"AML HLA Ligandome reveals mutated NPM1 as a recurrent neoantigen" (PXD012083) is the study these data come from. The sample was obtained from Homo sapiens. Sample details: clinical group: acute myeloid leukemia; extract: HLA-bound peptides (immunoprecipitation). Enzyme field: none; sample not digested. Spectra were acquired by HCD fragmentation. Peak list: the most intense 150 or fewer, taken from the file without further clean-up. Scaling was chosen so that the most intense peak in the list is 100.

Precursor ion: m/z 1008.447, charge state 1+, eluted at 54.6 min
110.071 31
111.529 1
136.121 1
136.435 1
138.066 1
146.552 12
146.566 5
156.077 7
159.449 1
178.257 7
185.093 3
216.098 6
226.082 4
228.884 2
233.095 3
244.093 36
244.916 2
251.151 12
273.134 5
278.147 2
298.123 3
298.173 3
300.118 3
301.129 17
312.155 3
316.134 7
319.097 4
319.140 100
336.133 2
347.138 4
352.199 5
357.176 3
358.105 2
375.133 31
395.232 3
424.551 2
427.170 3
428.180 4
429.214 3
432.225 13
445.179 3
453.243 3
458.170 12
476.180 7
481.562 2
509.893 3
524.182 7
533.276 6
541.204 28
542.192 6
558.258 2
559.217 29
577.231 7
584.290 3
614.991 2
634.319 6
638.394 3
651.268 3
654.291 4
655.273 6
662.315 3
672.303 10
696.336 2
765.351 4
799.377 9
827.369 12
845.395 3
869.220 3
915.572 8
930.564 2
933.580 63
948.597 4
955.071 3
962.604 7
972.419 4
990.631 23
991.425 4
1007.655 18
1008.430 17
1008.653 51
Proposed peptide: NEMTTIHY
Match confidence: very strong, 99%
Formula: C43H65N11O15S
Theoretical neutral mass: 1007.4382 Da
From protein: RNA helicase aquarius (AQR, O60306)
Protein positions: 324-331
Explained peaks: 319.140: y2; 432.225: y3; 533.276: y4; 634.319: y5; 244.093: b2; 375.133: b3; 476.180: b4; 577.231: b5; 827.369: b7; 301.129: y2-H2O; 458.170: b4-H2O; 559.217: b5-H2O; 672.303: b6-H2O; 216.098: a2; 347.138: a3; 799.377: a7; 991.425: precursor-NH3; 233.095: internal MT; 251.151: internal IH; 352.199: internal TIH; 453.243: internal TTIH; 110.071: H immonium